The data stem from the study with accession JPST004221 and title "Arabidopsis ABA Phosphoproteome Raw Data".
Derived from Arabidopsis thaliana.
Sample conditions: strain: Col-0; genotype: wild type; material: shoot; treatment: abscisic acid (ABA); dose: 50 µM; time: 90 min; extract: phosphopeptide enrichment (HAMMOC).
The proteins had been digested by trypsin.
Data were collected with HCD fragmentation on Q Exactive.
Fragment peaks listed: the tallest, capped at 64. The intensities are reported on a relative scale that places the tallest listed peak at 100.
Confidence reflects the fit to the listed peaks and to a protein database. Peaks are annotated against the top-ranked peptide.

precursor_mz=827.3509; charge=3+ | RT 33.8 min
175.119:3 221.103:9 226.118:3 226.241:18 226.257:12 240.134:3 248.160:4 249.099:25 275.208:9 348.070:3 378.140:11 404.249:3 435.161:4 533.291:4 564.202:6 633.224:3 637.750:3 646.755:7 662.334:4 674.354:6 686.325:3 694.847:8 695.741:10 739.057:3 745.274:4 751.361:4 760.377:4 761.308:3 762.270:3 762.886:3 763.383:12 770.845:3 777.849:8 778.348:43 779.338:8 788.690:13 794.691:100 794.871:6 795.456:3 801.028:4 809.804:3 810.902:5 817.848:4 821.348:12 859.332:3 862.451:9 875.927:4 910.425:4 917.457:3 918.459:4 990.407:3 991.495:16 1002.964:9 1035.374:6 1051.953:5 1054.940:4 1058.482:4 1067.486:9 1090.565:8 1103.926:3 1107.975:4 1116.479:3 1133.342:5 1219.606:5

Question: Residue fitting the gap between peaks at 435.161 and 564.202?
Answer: The gap equals 129.041 and corresponds to glutamate (E), which has a residue mass of 129.043.

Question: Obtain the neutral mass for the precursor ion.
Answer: Take the m/z, subtract 1.00728, multiply what remains by 3, and you get 2479.031 Da.

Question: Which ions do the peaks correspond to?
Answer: precursor-H3PO4+++ (794.69), b2 (249.10), y8 (991.50), precursor-H2O+++ (821.35), y6 (763.38), b3 (378.14), b12++ (695.74), y18-H3PO4++ (1002.96), y7 (862.45), a2 (221.10), y19-H3PO4++ (1067.49), y2 (275.21), y9 (1090.57), b12-H3PO4++ (646.76), b5 (564.20), b10-H3PO4 (1035.37), y11++ (674.35), y14++ (810.90), y10 (1219.61), y18++ (1051.95), b10 (1133.34), y5 (662.33), b4 (435.16), b13++ (745.27), y4 (533.29), y13++ (760.38), b14++ (809.80), y3 (404.25), b7-H3PO4 (762.27), b6-H3PO4 (633.22), b15++ (859.33), y19++ (1116.48)

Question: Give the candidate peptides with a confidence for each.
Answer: [Gln->pyro-Glu]-QHEGES[Phospho]ETGDKEVEVTEEEKK
Chance of being right: 98%

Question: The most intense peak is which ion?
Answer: The peak at m/z 794.691 is assigned to precursor-H3PO4+++, which represents the whole peptide after loss of phosphoric acid.

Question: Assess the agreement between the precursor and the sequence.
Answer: +1.3 ppm, based on a calculated m/z of 827.3498.